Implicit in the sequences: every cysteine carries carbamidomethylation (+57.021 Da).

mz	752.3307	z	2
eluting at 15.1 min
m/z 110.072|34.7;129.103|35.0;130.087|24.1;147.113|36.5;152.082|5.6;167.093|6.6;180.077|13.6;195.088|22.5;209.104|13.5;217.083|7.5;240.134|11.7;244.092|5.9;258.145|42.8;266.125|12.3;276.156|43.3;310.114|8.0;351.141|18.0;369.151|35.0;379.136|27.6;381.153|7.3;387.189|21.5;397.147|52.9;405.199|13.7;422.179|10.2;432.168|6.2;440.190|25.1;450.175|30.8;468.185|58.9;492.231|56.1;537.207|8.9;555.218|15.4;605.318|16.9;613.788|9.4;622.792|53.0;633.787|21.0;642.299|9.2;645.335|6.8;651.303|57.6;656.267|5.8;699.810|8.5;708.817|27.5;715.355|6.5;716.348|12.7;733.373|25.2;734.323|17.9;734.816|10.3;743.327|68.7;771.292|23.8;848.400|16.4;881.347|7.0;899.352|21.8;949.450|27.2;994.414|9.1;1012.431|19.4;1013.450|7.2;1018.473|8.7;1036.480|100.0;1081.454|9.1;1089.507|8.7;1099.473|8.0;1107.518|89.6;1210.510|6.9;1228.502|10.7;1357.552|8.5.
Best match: SN[Deamidated]GHASTDQLSEEK
Certainty: high, 99%
Elemental formula: C59H94N18O28
Monoisotopic mass: 1502.6485 Da
Precursor error: -1.1 ppm
Explained intensity: 90%
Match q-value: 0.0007
Protein match: Ras-related protein Rab-27A (RAB27A, P51159)
Measured neutral mass: 1502.647 Da
Assignments: 1036.480 = y(9); 1107.518 = y(10); 743.327 = parent-H2O++; 468.185 = b(5); 651.303 = y(12)++; 492.231 = y(4); 622.792 = y(11)++; 397.147 = b(4); 276.156 = y(2); 258.145 = y(2)-H2O; 147.113 = y(1); 129.103 = y(1)-H2O; 369.151 = a(4); 110.072 = Imm-H; 450.175 = b(9)++; 379.136 = b(4)-H2O; 708.817 = y(13)++; 949.450 = y(8); 733.373 = y(6); 440.190 = a(5); 130.087 = y(1)-NH3; 771.292 = b(8); 195.088 = int. GH; 899.352 = b(9); 387.189 = y(3)-H2O; 1012.431 = b(10); 605.318 = y(5); 848.400 = y(7); 555.218 = b(6); 405.199 = y(3); 209.104 = int. HA; 716.348 = y(6)-NH3; 266.125 = int. GHA; 1228.502 = b(12); 613.788 = y(11)-H2O++; 642.299 = y(12)-H2O++; 1081.454 = b(11)-H2O; 537.207 = b(6)-H2O; 1018.473 = y(9)-H2O; 1089.507 = y(10)-H2O; 1357.552 = b(13); 699.810 = y(13)-H2O++; 1099.473 = b(11); 310.114 = int. N[Deamidated]GH; 217.083 = int. TD; 381.153 = int. N[Deamidated]GHA; 881.347 = b(9)-H2O; 1210.510 = b(12)-H2O; 167.093 = int. GH-CO; 244.092 = int. DQ; 656.267 = b(7)

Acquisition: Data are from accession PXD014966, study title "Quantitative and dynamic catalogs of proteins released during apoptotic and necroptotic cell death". This one is from Homo sapiens. Sample details: time: 1 h; method: label-free. Protein cleavage by trypsin. The technique used to fragment the peptides was HCD.